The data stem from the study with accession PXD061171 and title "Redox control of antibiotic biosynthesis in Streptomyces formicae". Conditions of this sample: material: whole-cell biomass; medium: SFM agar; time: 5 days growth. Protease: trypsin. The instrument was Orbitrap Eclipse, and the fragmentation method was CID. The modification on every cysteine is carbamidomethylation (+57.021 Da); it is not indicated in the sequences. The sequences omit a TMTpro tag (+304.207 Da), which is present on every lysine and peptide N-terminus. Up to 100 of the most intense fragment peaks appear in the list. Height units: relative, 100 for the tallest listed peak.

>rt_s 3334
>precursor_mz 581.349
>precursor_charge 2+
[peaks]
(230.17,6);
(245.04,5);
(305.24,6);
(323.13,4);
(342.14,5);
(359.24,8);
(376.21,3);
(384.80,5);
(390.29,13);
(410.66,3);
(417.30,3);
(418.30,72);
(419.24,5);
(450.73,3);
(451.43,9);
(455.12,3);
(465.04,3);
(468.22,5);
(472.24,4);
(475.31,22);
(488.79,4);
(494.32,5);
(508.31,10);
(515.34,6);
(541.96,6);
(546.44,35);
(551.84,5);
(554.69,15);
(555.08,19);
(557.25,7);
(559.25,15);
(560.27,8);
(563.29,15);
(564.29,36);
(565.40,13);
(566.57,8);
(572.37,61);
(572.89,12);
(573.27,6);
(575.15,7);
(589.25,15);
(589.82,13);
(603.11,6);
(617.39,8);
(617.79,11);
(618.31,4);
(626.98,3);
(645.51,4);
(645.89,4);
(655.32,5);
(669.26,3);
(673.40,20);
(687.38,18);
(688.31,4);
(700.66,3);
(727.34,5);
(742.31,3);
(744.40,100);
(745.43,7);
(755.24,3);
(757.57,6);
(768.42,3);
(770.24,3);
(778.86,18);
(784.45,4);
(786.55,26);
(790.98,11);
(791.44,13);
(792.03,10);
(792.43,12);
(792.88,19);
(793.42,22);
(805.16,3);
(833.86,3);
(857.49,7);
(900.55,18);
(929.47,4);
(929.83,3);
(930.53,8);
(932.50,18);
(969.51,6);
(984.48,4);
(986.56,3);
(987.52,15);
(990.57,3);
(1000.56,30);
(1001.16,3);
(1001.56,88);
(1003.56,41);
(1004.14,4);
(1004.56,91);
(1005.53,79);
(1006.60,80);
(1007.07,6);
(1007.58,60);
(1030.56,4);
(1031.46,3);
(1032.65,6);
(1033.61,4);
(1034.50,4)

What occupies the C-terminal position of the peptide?
R, that is, arginine.

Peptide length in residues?
The peptide is 8 residues long.

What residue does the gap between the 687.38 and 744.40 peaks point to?
The gap amounts to 57.02; the matching residue is glycine (G) at residue mass 57.02.

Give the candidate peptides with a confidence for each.
1) LGPTLNSR - almost certain, 99%

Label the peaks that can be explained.
418.30 [b1]; 472.24 [y4-NH3]; 475.31 [b2]; 572.37 [b3]; 673.40 [b4]; 687.38 [y6]; 744.40 [y7]; 900.55 [b6]

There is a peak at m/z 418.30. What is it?
The signal at m/z 418.30 corresponds to b1, namely the first residue (L), charge 1+.

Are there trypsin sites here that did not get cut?
It has none.